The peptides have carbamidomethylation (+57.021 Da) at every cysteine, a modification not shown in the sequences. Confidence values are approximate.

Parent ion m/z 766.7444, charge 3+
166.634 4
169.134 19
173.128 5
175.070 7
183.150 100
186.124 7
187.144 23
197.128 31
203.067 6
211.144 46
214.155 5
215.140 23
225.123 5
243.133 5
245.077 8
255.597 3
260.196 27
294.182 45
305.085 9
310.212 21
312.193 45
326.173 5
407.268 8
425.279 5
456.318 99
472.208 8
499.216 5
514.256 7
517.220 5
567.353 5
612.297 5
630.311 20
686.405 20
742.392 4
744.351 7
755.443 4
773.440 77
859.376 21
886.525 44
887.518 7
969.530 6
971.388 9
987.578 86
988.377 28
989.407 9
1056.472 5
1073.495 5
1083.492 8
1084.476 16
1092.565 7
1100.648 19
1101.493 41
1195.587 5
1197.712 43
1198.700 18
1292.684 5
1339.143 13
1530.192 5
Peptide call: DSGKELNDELPITLSTEPVIK (99%)
Precursor error: +4.8 ppm
Share of listed intensity explained: 85%
From protein: Uncharacterized protein (SMACR_08204, A0A8S8ZES2)
Residues: 336-356
Species: Sordaria macrospora
Precursor neutral mass: 2297.211 Da
Residues whose order the peaks leave open: D1-S2, G3-E5, E9-L10, T16-E17, P18-V19, I20-K21
Peak identities: 183.150 (int. LP-CO); 456.318 (y4+); 987.578 (y9+); 773.440 (y7+); 211.144 (int. LP); 312.193 (int. PIT); 294.182 (int. PIT-H2O); 886.525 (y8+); 1197.712 (y11+); 1101.493 (b10+); 197.128 (int. PV); 260.196 (y2+); 187.144 (int. IT-CO); 215.140 (int. IT); 859.376 (b8+); 310.212 (int. PVI); 630.311 (b6+); 686.405 (y6+); 1100.648 (y10+); 169.134 (int. PV-CO); 1084.476 (b10-NH3+); 971.388 (b9-NH3+); 1083.492 (b10-H2O+); 245.077 (int. DE); 186.124 (int. GK); 744.351 (b7+); 175.070 (a2+); 203.067 (b2+); 326.173 (int. EPV); 243.133 (int. EL); 567.353 (y5-H2O+); 225.123 (int. EL-H2O); 499.216 (b5-H2O+); 612.297 (b6-H2O+); 425.279 (int. LPIT); 517.220 (b5+); 755.443 (y7-H2O+)

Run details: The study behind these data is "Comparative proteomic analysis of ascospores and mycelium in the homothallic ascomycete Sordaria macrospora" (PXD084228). The specimen is from Sordaria macrospora. Sample conditions: genotype: wild type; medium: SWG medium. The digestion used trypsin. Fragment spectra were generated by HCD and measured on Q Exactive HF.